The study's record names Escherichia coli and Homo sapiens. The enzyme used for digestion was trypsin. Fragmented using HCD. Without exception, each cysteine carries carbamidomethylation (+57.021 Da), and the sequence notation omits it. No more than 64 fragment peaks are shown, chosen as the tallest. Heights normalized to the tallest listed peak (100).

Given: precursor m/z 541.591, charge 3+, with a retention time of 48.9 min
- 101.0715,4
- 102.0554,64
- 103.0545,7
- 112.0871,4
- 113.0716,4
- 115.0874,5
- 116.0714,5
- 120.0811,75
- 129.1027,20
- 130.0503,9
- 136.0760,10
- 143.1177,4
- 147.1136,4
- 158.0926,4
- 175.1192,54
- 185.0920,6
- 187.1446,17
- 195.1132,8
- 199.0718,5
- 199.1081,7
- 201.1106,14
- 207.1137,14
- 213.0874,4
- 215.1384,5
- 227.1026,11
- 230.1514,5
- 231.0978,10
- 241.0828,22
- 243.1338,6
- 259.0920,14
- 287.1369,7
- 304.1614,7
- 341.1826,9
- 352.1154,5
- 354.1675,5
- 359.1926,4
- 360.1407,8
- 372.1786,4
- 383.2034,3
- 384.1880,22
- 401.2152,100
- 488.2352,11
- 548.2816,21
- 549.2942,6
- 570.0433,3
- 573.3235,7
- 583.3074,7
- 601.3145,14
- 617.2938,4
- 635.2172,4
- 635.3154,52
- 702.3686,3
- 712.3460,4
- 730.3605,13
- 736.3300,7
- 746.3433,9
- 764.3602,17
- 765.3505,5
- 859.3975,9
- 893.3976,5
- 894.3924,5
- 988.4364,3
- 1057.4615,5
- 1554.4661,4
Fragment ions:
175.12	y1
304.16	y2
401.22	y3
201.11	y3²⁺
548.28	y4
635.32	y5
764.36	y6
893.40	y7
230.15	b2
359.19	b3
488.24	b4
601.31	b5
730.36	b6
859.40	b7
988.44	b8
158.09	y1-NH3
287.14	y2-NH3
383.20	y3-H2O
384.19	y3-NH3
746.34	y6-H2O
341.18	b3-H2O
583.31	b5-H2O
712.35	b6-H2O
1057.46	b9-H2O
573.32	a5
702.37	a6
199.11	int PE-CO
213.09	int TE-H2O
215.14	int EL-CO
227.10	int PE
231.10	int TE
241.08	int EE-H2O
243.13	int EL
259.09	int EE
354.17	int EEL-H2O
360.14	int TEE
372.18	int EEL
102.06	immonium E
112.09	immonium R-NH3
120.08	immonium F
Interpretation: KTEELEEESFPER - near certain, 99%
Monoisotopic mass: 1621.7471 Da; Intensity explained: 80%; Backbone bonds with an ion: 11 of 12; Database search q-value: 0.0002; Protein: Thyroid hormone receptor-associated protein 3 (THRAP3, Q9Y2W1); Residues: 486-498; Species: Homo sapiens; Precursor neutral mass: 1621.751 Da; Stretches of unproven order: K1-T2